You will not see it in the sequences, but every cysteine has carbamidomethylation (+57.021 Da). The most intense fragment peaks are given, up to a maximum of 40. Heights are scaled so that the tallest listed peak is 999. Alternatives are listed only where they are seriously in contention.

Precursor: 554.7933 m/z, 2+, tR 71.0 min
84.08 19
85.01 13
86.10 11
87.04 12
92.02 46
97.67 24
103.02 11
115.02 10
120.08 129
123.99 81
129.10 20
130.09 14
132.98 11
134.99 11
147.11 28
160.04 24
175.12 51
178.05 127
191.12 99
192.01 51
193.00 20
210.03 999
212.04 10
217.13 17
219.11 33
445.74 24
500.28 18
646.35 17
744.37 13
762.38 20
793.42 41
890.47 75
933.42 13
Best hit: FAPFDRVEK (confidence 0.99)
Mods: none
Error: +0.7 ppm
Intensity explained: 25%
Cleavages seen: 4 of 8
From protein: Uncharacterized protein (LtaPh_2830000, A0A640KL84)
Observed mass: 1107.572 Da
Order taken from the database: F1-A2, D5-E8
Explained peaks: [(84.08, "immonium K-NH3"), (120.08, "immonium F"), (129.10, "y1-H2O"), (130.09, "y1-NH3"), (147.11, "y1"), (191.12, "a2"), (219.11, "b2"), (445.74, "y7^2"), (646.35, "y5"), (744.37, "int(PFDRVE)"), (793.42, "y6"), (890.47, "y7")]

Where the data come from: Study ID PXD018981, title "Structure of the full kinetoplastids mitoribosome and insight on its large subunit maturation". Species listed for the study: Leishmania tarentolae and Trypanosoma cruzi cruzi. Protease: trypsin. Instrument = Q Exactive.